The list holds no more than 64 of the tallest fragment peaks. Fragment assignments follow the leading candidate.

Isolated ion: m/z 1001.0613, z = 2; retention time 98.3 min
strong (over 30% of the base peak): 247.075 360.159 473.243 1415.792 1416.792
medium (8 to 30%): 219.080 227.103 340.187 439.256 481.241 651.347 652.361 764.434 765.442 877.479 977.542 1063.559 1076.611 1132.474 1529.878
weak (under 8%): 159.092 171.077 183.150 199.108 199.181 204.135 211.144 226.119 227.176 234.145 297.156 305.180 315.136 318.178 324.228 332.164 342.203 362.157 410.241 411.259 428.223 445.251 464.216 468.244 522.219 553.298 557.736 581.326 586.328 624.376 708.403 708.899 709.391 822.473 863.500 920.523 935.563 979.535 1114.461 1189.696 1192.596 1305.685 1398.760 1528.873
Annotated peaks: y2 = 204.135, y3 = 318.178, y4 = 481.241, y6 = 651.347, y7 = 764.434, y8 = 863.500, y9 = 920.523, y10 = 977.542, y11 = 1076.611, y12 = 1189.696, y14 = 1415.792, y14++ = 708.403, y15 = 1528.873, b2 = 247.075, b3 = 360.159, b4 = 473.243, b5 = 586.328, y4-NH3 = 464.216, y14-NH3 = 1398.760, a2 = 219.080, a3 = 332.164, a4 = 445.251, LP-CO internal = 183.150, PE-CO internal = 199.108, II-CO internal = 199.181, LP internal = 211.144, PE internal = 227.103, II internal = 227.176, ILP internal = 324.228, LPE internal = 340.187, ELV internal = 342.203, PELV internal = 439.256, PELVGG internal = 553.298, y14++ isotope = 708.899, y14 isotope = 1416.792, y15 isotope = 1529.878
Suggested sequence: DMIILPELVGGVIGIYNGK
Reliability: firm, 99%
Chemical formula: C92H153N21O26S
Precursor mass error: +3.2 ppm
Bonds covered: 14 of 18
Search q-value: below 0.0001
Neutral mass: 2000.108 Da
Residues whose order the peaks leave open: D1-M2, P6-E7, G14-I15, G18-K19
Likely also present: QAIDDDSSQTAPILAGLLEWPQALYASK (3+, m/z 1001.18): y2 = 234.145, y3 = 305.180, y4 = 468.244, y8 = 877.479, y9 = 1063.559, b11 = 1132.474, y10 = 1192.596, y11 = 1305.685

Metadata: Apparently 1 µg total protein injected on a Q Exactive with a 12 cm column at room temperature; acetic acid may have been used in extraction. The proteins had been digested by trypsin. MS2 fragmentation method: HCD.